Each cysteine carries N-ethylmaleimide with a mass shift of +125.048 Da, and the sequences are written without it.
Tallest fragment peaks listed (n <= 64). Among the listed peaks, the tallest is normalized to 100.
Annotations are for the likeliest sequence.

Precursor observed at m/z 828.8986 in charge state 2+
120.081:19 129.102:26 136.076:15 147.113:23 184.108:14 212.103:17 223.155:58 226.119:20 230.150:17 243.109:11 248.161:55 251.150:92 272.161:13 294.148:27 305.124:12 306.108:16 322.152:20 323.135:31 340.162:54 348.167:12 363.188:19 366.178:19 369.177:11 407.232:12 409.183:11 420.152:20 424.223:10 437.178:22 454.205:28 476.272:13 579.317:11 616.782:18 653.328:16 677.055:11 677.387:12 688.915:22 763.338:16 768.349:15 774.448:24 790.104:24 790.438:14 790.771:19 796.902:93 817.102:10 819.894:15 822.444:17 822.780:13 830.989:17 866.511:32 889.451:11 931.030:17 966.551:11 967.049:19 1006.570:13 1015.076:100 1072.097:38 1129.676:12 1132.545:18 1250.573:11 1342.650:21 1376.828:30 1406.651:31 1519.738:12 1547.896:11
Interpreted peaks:
- 147.113: y1 +K
- 294.148: y2 +M(+15.99)
- 407.232: y3 +L
- 579.317: y5 +TA
- 889.451: y7 +YF
- 1406.651: y12
- 1519.738: y13 +L
- 251.150: b2 +HL
- 366.178: b3 +D
- 653.328: b6 +SSL
- 768.349: b7 +D
- 1250.573: b11
- 129.102: y1-H2O
- 230.150: y2-CH4SO
- 1342.650: y12-CH4SO
- 348.167: b3-H2O
- 616.782: b11-H2O^2+
- 223.155: a2
- 796.902: precursor-CH4SO^2+
- 819.894: precursor-H2O^2+
- 120.081: immonium F
- 136.076: immonium Y
Putative peptide: HLDSSLDYFTALM(+15.99)K
Confidence in the match: 0.99
Molecular formula: C74H113N17O24S; Theoretical neutral mass: 1655.7865 Da; Error: -2.3 ppm; Explained intensity: 39%; Bond coverage: 9 of 13; From protein: RE02581p (Nrd1, Q5U158); Residues: 207-220; Neutral mass: 1655.783 Da; Stretches of unproven order: S4-L6, Y8-F9, T10-A11
Likely co-fragmented peptide: NPQNPAEALGNPPQRPLIVLDTK, charge 3, m/z 828.12; its peaks: b2 212.103, y2 248.161, b3 340.162, y3 363.188, b4 454.205, y4 476.272, y12 1376.828, y14 1547.896

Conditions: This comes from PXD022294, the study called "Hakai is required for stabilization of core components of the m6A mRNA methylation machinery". Material from Drosophila melanogaster was analysed. The study asks how the E3 ubiquitin ligase Hakai contributes to the m6A mRNA methyltransferase complex in Drosophila S2R+ cells. Proteome analyses compared Hakai-depleted cells with lacZ dsRNA control cells using SILAC forward and reverse label swaps, and label-free proteomes were acquired for control knockdowns. The sample: strain: S2R+; material: cells; genotype: control knockdown (lacZ dsRNA). Peptides were produced with trypsin as the protease. Instrument: Q Exactive Plus, HCD.